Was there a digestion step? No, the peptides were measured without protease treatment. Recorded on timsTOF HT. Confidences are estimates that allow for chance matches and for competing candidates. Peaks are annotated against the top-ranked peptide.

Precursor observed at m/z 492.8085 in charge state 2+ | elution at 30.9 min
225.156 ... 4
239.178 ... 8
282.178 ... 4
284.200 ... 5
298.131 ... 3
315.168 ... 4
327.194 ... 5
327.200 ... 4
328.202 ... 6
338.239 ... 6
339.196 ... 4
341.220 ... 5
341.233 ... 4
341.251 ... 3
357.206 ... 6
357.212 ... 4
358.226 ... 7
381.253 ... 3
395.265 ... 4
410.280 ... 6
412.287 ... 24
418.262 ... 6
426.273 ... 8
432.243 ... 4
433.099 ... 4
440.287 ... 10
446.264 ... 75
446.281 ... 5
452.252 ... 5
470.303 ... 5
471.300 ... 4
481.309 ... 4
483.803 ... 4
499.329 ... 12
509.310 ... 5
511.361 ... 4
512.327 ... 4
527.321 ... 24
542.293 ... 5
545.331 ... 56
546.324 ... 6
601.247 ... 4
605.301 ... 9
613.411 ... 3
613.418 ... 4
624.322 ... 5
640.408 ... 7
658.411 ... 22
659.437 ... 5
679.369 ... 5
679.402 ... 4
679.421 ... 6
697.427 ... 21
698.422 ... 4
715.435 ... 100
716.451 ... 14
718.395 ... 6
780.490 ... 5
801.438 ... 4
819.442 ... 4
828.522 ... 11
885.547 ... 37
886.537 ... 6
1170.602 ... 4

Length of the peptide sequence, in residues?
10 residues long.

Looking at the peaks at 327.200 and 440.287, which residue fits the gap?
Measured gap 113.087 versus residue mass 113.084: a match to leucine or isoleucine (L/I).

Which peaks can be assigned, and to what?
- 446.26: y4+
- 545.33: y5+ +V
- 658.41: y6+ +L
- 715.44: y7+ +G
- 358.23: y7++
- 828.52: y8+ +L
- 885.55: y9+ +G
- 327.20: b4+
- 440.29: b5+ +L
- 527.32: y5-H2O+
- 640.41: y6-H2O+
- 697.43: y7-H2O+
- 698.42: y7-NH3+
- 418.26: b9-H2O++
- 483.80: parent-H2O++
- 284.20: internal-LGL
- 315.17: internal-KEG
- 341.22: internal-GLGL
- 357.21: internal-VKE
- 470.30: internal-LVKE

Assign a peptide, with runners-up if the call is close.
VGLGLVKEGL (confidence 99%)